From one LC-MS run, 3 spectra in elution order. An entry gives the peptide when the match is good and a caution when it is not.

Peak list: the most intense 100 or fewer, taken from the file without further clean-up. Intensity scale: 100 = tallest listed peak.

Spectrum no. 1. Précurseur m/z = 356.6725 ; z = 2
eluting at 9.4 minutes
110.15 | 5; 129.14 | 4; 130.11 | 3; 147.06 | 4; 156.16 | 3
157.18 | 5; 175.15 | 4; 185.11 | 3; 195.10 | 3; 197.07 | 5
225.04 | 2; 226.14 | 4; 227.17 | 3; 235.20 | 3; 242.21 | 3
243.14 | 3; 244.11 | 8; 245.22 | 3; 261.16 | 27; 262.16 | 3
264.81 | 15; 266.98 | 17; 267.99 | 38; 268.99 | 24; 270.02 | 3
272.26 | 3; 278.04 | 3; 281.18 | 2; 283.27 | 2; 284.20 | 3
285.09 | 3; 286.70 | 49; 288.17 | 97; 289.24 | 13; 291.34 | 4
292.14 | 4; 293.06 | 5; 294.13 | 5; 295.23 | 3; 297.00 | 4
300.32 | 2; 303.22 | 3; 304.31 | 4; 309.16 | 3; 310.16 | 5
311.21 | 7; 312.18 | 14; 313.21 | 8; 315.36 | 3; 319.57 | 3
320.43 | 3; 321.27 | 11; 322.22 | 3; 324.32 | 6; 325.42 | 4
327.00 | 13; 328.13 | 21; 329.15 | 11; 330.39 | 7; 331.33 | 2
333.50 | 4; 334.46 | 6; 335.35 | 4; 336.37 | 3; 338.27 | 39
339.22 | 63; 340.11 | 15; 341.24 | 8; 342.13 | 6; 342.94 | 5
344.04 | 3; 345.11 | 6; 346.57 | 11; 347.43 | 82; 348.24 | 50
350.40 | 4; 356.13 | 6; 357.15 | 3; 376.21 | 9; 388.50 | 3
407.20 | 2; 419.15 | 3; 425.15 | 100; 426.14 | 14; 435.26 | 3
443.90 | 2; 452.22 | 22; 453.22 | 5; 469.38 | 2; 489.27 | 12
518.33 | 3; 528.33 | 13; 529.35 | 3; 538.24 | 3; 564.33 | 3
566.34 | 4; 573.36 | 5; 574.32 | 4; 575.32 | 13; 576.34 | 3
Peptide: unassigned

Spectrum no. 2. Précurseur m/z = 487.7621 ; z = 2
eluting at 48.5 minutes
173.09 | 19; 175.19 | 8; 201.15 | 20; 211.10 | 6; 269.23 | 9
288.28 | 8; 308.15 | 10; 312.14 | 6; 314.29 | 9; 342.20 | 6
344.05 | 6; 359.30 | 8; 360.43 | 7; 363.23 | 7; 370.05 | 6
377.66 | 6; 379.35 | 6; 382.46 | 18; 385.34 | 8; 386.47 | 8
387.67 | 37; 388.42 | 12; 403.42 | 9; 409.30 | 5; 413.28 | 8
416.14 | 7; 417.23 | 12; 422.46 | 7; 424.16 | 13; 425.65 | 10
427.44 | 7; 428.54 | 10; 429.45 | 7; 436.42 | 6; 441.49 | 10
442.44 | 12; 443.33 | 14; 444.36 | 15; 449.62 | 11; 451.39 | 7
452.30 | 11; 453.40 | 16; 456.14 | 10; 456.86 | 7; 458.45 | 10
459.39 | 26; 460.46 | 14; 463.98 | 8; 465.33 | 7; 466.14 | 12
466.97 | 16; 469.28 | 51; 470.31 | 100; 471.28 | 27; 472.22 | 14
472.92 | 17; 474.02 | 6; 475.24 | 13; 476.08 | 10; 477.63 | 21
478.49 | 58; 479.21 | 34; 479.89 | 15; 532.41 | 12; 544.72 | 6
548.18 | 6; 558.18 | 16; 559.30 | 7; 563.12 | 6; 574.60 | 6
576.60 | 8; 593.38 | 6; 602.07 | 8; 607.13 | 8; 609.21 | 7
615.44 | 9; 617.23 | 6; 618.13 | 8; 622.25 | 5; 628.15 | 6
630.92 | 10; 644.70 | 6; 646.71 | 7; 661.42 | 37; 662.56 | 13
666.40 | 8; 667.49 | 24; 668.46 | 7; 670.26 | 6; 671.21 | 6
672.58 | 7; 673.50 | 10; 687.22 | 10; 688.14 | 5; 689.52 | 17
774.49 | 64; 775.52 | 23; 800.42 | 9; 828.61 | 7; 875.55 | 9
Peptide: SLLEDEIR
How sure: 95%
PTMs: none | Error: +1.7 ppm | Backbone bonds with an ion: 7 of 7 | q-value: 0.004
Assigned peaks:
mz,ion
175.19,y1
288.28,y2
417.23,y3
532.41,y4
661.42,y5
774.49,y6
387.67,y6++
444.36,y7++
201.15,b2
314.29,b3
443.33,b4
800.42,b7
478.49,prec-H2O++
662.56,y5 isotope
775.52,y6 isotope

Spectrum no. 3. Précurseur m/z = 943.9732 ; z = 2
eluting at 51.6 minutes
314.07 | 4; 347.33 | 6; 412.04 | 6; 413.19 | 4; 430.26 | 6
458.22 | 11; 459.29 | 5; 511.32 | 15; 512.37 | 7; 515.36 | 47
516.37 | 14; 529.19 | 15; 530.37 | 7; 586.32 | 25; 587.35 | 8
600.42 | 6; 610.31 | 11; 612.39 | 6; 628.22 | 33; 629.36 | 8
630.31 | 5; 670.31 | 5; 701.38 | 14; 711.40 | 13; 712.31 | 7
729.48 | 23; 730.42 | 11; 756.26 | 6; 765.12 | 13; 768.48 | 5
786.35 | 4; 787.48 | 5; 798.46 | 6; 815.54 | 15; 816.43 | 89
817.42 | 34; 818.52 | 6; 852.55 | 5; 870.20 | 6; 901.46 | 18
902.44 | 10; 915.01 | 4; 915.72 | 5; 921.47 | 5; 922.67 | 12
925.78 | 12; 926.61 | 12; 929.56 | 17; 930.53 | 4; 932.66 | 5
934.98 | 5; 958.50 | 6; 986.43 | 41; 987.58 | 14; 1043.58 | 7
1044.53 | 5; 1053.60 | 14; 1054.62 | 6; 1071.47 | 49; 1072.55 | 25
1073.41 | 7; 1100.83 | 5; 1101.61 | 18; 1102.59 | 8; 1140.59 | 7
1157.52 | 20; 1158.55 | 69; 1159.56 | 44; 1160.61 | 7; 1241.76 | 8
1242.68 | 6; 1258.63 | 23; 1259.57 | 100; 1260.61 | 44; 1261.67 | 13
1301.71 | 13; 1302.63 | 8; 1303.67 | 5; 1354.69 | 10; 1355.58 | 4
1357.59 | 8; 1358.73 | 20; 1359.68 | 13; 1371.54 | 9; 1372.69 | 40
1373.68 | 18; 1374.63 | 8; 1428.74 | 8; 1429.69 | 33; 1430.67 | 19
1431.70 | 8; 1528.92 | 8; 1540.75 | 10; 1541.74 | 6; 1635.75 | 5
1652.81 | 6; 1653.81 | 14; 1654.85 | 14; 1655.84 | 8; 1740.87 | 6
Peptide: unassigned

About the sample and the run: Biological source: Clostridioides difficile 050-P50-2011. The study examines how Clostridioides difficile adapts to iron limitation and what role the ferric uptake regulator Fur plays, using transcriptomics, proteomics and metabolomics. Wild type and a fur mutant were grown in minimal medium with low (0.2 µM) or high (15 µM) iron and harvested in exponential phase. The sample: material: cells (cytoplasmic proteome); genotype: wild type; treatment: low iron; dose: 0.2 µM iron; time: exponential growth phase; medium: Clostridium difficile minimal medium (CDMM). For digestion, trypsin was used. Which instrument and fragmentation? LTQ Orbitrap Elite and CID. Fragment masses are of low resolution, good to about 0.5 m/z.